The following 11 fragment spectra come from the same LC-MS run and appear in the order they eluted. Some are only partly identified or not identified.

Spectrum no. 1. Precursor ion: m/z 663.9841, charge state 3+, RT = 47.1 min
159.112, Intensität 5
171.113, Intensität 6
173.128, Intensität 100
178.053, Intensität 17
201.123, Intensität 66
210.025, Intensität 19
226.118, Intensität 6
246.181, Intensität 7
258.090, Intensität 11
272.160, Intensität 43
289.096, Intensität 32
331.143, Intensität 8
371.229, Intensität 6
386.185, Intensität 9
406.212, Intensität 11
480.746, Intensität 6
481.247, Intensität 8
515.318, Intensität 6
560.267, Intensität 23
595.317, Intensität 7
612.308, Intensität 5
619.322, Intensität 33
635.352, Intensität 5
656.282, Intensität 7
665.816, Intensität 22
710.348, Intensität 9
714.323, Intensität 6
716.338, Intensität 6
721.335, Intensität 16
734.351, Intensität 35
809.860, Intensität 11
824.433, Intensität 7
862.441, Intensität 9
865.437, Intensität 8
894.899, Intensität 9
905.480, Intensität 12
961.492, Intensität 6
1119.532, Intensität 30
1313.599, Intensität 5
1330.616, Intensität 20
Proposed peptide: SLAVC[Carbamidomethyl]QPNPC[Carbamidomethyl]KN[Deamidated]GGVC[Carbamidomethyl]VK with an M+1 precursor [moderate, 75%]
Measured neutral mass: 1988.930 Da (M+1 peak)
Fragment ions: 171.113 int AV | 173.128 a(2) | 201.123 b(2) | 226.118 int QP | 246.181 y(2) | 258.090 int PC[Carbamidomethyl] | 272.160 b(3) | 289.096 int C[Carbamidomethyl]Q | 331.143 int AVC[Carbamidomethyl] | 371.229 b(4) | 386.185 int PC[Carbamidomethyl]K | 406.212 y(3) | 560.267 y(10)(2+) | 619.322 y(6) | 665.816 y(12)(2+) | 714.323 b(13)(2+) | 721.335 y(13)-NH3(2+) | 734.351 y(7) | 809.860 y(14)(2+) | 862.441 y(8) | 1119.532 y(10) | 1313.599 y(12)-NH3 | 1330.616 y(12)

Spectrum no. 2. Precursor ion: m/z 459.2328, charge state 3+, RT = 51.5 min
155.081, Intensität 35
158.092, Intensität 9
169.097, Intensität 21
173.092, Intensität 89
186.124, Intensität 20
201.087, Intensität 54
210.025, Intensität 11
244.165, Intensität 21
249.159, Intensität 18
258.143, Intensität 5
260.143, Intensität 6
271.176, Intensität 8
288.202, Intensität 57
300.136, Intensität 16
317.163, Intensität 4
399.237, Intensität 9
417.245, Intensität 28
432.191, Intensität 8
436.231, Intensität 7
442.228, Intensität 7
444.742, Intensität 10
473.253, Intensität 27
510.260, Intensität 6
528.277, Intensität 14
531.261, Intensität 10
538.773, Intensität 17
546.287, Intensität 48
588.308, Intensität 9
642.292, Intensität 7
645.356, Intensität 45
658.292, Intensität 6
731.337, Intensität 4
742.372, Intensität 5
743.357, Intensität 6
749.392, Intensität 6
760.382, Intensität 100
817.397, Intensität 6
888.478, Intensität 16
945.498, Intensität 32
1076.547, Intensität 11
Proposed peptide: AEVMK[Carbamidomethyl]DVEELR [moderate, 75%]
Measured neutral mass: 1374.677 Da
Fragment ions: 158.092 y(1)-NH3 | 173.092 a(2) | 201.087 b(2) | 271.176 y(2)-NH3 | 288.202 y(2) | 317.163 int MK[Carbamidomethyl] | 399.237 y(3)-H2O | 417.245 y(3) | 432.191 int MK[Carbamidomethyl]D | 473.253 y(7)(2+) | 528.277 y(4)-H2O | 531.261 int VMK[Carbamidomethyl]D | 538.773 y(8)(2+) | 546.287 y(4) | 588.308 y(9)(2+) | 645.356 y(5) | 731.337 b(6) | 742.372 y(6)-H2O | 743.357 y(6)-NH3 | 760.382 y(6) | 945.498 y(7) | 1076.547 y(8)

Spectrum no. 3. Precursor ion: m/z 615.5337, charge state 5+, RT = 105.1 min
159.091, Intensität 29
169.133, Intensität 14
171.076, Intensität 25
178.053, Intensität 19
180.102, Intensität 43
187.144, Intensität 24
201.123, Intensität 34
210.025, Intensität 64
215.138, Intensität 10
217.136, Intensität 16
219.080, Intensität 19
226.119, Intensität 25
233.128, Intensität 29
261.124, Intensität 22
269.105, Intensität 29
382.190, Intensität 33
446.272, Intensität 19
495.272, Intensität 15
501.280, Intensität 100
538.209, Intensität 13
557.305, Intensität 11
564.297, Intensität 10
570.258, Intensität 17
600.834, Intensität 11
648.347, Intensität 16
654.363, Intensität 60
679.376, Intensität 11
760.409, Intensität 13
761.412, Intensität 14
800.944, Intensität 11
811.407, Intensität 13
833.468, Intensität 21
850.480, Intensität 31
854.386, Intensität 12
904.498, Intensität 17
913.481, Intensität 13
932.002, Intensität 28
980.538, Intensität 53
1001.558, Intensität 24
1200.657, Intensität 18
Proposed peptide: MHLLSTQSTIPYVLRIELTDWQGNKK with an M+2 precursor [strong, 90%]
Explained intensity: 31%
Measured neutral mass: 3072.632 Da (M+2 peak)
Order not shown by the fragments: M1-H2, S5-Q7, S8-I10, L14-D20, W21-Q22, G23-K26
Fragment ions: 159.091 imm W | 269.105 b(2) | 382.190 b(3) | 446.272 y(4) | 495.272 b(4) | 557.305 y(5)-NH3 | 564.297 b(5)-H2O | 760.409 y(6) | 761.412 y(6) iso1 | 800.944 y(13)(2+) | 811.407 b(7) | 850.480 y(14)(2+) | 932.002 y(15)(2+) | 980.538 y(16)(2+)

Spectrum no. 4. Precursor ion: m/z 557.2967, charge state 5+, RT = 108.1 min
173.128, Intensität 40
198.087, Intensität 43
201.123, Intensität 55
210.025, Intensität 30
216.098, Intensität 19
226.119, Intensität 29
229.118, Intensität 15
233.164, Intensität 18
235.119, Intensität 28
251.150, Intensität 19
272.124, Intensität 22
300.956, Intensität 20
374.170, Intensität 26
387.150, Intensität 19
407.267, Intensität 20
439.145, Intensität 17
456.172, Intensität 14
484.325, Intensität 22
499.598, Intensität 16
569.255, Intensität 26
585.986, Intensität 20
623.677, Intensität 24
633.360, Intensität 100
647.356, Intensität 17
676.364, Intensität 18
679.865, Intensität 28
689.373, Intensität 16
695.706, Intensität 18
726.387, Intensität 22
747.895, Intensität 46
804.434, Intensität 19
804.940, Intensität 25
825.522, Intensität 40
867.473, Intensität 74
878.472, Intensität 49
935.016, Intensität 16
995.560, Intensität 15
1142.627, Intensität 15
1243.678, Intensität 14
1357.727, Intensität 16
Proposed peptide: N[Deamidated]GVDLSIGSALFLHNTFKPHPEFLK [strong, 85%]
Explained intensity: 46%
Measured neutral mass: 2781.447 Da
Order not shown by the fragments: N1-V3, L5-F12, P19-H20, P21-E22, F23-K25
Fragment ions: 198.087 int GSA-H2O | 216.098 int GSA | 272.124 b(3) | 374.170 int PEF | 387.150 b(4) | 407.267 y(3) | 569.255 b(6)-H2O | 633.360 y(5) | 747.895 y(12)(2+) | 804.434 y(13)(2+) | 804.940 y(13)(2+) iso1 | 867.473 y(7) | 995.560 y(8) | 1142.627 y(9) | 1243.678 y(10) | 1357.727 y(11)

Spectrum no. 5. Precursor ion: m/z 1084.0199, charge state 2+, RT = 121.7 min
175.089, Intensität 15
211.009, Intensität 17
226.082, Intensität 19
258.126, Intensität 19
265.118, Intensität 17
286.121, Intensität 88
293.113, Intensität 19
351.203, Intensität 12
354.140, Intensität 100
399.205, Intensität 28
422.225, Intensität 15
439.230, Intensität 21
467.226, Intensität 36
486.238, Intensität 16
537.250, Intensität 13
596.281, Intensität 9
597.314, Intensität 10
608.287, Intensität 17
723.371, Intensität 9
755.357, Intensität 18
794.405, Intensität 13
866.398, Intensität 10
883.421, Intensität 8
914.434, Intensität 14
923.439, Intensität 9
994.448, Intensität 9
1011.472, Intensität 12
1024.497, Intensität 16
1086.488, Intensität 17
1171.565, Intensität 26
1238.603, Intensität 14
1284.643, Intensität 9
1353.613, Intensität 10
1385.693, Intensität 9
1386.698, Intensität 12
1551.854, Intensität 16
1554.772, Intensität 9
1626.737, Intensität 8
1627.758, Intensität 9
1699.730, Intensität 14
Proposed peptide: [Delta:H(2)C(2)]-MQLSQSLDNLQQFADSTSK [strong, 90%]
Explained intensity: 38%
Measured neutral mass: 2166.025 Da
Order not shown by the fragments: M1-Q2, Q5-L7, N9-L10, S16-K19
Fragment ions: 258.126 a(2) | 286.121 b(2) | 399.205 b(3) | 422.225 y(4) | 486.238 b(4) | 537.250 y(5) | 596.281 b(5)-H2O | 608.287 y(6) | 755.357 y(7) | 866.398 y(8)-NH3 | 883.421 y(8) | 994.448 y(9)-NH3 | 1011.472 y(9) | 1238.603 y(11) | 1353.613 y(12)

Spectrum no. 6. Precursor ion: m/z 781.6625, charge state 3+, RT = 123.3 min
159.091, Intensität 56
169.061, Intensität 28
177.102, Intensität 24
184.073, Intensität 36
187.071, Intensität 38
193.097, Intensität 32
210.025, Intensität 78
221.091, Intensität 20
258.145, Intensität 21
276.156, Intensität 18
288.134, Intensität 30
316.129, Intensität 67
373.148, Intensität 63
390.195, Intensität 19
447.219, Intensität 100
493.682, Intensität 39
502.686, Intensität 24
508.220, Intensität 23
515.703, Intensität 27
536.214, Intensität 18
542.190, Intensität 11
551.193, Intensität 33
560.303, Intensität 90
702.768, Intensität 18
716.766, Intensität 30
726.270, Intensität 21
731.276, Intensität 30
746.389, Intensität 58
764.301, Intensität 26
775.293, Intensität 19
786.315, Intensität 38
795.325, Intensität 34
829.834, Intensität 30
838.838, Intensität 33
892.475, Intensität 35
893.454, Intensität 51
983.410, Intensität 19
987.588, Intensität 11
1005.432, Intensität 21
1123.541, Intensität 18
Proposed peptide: EGFGYLSPDDTTEFWLGNEK with a calcium ion in place of two protons (+37.947 Da) (unlocalised) [strong, 90%]
Measured neutral mass: 2341.966 Da
Fragment ions: 159.091 imm W | 169.061 b(2)-H2O | 187.071 b(2) | 193.097 int GY-CO | 221.091 int GY | 258.145 y(2)-H2O | 276.156 y(2) | 316.129 b(3)-H2O | 373.148 b(4)-H2O | 390.195 y(3) | 447.219 y(4) | 536.214 b(5)-H2O | 560.303 y(5) | 746.389 y(6) | 786.315 y(13)-H2O(2+) | 795.325 y(13)(2+) | 829.834 y(14)-H2O(2+) | 838.838 y(14)(2+) | 893.454 y(7) | 1005.432 y(17)(2+) | 1123.541 y(9)

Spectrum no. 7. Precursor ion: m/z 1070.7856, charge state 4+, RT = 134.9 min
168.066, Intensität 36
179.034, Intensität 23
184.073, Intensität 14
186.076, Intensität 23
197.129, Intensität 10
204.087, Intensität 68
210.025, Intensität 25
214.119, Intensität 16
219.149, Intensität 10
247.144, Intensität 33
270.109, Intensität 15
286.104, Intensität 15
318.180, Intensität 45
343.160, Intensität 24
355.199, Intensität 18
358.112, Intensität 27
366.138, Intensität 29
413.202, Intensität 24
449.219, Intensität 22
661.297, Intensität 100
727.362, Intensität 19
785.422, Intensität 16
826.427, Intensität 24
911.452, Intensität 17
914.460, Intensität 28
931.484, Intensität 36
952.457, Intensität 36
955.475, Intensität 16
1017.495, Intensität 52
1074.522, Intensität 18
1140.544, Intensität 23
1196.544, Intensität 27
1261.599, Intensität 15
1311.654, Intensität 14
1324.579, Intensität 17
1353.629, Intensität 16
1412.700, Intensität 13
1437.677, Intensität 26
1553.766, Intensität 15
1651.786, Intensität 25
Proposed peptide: VFALNSGLEPVTDSINVEIMNPDGITLLQEDYKPDNGMK with an M+3 precursor [moderate, 80%]; VFALNSGLEPVTDSINVEIMN[Deamidated]PDGITLLQEDYKPDNGMK with an M+2 precursor [very weak, 5%]
Measured neutral mass: 4279.113 Da (M+3 peak)
Fragment ions, taking the likeliest candidate: 197.129 int PV | 214.119 int NV | 219.149 a(2) | 247.144 b(2) | 270.109 int PDG | 318.180 b(3) | 343.160 int NVE | 413.202 int PVTD | 449.219 y(4) | 661.297 y(6) | 785.422 b(8)-NH3 | 911.452 y(16)(2+) | 914.460 b(9)-NH3 | 931.484 b(9) | 952.457 y(8) | 1017.495 y(18)(2+) | 1074.522 y(19)(2+) | 1196.544 y(10) | 1324.579 y(11) | 1412.700 b(14)-H2O | 1437.677 y(12) | 1651.786 y(14)

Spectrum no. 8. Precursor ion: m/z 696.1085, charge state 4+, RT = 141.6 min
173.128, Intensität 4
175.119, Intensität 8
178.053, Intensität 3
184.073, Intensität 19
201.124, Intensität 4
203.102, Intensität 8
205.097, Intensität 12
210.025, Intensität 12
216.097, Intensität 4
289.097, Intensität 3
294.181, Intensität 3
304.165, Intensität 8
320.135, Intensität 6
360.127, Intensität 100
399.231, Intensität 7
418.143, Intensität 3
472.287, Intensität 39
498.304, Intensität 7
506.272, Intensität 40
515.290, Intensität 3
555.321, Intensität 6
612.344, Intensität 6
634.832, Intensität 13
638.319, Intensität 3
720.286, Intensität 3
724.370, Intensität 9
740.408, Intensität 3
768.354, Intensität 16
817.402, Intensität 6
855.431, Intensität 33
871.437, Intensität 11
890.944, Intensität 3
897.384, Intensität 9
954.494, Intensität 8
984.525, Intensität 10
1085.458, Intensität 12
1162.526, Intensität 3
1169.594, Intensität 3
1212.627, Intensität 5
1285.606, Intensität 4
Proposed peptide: RLEVGGQDVTNVLLTVSTEMMPSFR with an M+2 precursor [very strong, 99%]
Explained intensity: 38%
Measured neutral mass: 2780.405 Da (M+2 peak)
Order not shown by the fragments: R1-E3, T10-N11, T15-V16, S17-T18, P22-F24
Fragment ions: 175.119 y(1) | 399.231 b(3) | 498.304 b(4) | 506.272 y(4) | 555.321 b(5) | 612.344 b(6) | 634.832 b(12)(2+) | 740.408 b(7) | 768.354 y(6) | 855.431 b(8) | 897.384 y(7) | 954.494 b(9) | 1085.458 y(9) | 1169.594 b(11) | 1285.606 y(11)

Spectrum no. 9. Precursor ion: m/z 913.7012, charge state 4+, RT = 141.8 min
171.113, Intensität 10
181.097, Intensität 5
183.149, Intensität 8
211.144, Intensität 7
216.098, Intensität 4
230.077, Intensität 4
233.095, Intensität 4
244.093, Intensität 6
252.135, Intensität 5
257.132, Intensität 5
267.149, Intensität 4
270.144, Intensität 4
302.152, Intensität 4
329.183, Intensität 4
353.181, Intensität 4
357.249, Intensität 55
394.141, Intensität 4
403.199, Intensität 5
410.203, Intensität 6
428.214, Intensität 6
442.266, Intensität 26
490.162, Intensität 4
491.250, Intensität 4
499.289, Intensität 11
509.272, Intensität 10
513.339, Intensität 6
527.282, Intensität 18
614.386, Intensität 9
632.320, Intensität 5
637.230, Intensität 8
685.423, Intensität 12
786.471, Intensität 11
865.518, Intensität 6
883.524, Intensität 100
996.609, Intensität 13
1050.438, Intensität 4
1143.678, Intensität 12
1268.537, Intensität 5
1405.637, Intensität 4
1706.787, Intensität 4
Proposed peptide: GLMTNTDNEVFAHYIFM[Oxidation]DNEFFLPTATGVPLK with an M+3 precursor [moderate, 80%]; GLMTNTDNEVFAHYIFM[Oxidation]DN[Deamidated]EFFLPTATGVPLK with an M+2 precursor [very weak, 5%]
Measured neutral mass: 3650.776 Da (M+3 peak)
Fragment ions, taking the likeliest candidate: 171.113 b(2) | 183.149 int LP-CO | 211.144 int LP | 216.098 int TN | 230.077 int DN | 233.095 int MT | 244.093 int NE | 252.135 int PTA-H2O | 270.144 int PTA | 302.152 b(3) | 329.183 int ATGV | 357.249 y(3) | 403.199 b(4) | 428.214 int PTATG | 442.266 y(9)(2+) | 513.339 y(5) | 527.282 int PTATGV | 614.386 y(6) | 685.423 y(7) | 786.471 y(8) | 865.518 y(9)-H2O | 883.524 y(9) | 996.609 y(10) | 1143.678 y(11) | 1706.787 b(15)

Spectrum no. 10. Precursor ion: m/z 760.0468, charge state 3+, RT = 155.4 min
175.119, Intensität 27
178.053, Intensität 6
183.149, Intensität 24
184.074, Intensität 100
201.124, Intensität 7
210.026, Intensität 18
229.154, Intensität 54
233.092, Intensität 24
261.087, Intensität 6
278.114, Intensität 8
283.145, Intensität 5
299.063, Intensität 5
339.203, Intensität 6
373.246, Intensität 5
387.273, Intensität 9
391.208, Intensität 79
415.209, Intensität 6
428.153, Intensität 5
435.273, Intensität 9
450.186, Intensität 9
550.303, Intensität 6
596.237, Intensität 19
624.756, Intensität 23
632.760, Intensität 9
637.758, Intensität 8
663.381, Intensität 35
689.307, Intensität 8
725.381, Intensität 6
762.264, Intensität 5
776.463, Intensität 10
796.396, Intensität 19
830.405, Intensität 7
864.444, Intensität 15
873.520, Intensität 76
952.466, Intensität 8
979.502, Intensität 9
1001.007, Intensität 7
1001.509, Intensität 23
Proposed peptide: YNPMLIEYETLPIFELVR and a calcium ion in place of two protons (+37.947 Da), position not fixed by the fragments [weak, 40%]
Measured neutral mass: 2277.119 Da
Fragment ions: 175.119 y(1) | 261.087 b(2)-NH3 | 278.114 b(2) | 387.273 y(3) | 663.381 y(5) | 776.463 y(6) | 830.405 y(13)(2+) | 873.520 y(7) | 952.466 y(15)(2+) | 1001.007 y(16)(2+)

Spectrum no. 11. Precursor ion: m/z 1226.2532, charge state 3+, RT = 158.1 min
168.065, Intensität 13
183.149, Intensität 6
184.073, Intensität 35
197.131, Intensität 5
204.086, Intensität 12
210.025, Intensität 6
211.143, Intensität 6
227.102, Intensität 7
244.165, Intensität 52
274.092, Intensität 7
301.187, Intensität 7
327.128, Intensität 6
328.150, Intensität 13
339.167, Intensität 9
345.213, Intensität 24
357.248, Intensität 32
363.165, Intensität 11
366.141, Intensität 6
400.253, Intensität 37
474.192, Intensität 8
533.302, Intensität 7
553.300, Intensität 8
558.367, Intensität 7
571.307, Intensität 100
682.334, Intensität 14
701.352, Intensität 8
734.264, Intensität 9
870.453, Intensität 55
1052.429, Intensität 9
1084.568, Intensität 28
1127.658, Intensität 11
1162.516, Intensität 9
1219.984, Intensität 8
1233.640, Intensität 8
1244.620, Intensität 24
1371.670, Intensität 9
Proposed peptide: AYQLNSVSELPDNFMEVTDYLC[Carbamidomethyl]TLGLEPETPK with an M+3 precursor [weak, 55%]
Measured neutral mass: 3675.738 Da (M+3 peak)
Fragment ions: 183.149 int LP-CO | 211.143 int LP | 227.102 int EP | 244.165 y(2) | 327.128 int PDN | 328.150 int PET | 345.213 y(3) | 363.165 b(3) | 553.300 y(5)-H2O | 571.307 y(5) | 682.334 y(6)-H2O | 870.453 y(8) | 1244.620 y(11)

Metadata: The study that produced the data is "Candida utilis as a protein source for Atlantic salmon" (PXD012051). Origin (species): Salmo salar. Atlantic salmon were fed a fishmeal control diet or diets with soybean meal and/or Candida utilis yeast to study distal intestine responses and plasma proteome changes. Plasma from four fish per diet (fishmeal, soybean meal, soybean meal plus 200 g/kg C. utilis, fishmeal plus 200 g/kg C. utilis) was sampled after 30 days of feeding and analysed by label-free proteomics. Recorded for this sample: material: blood plasma. Digest: trypsin. The peptides were measured on Q Exactive.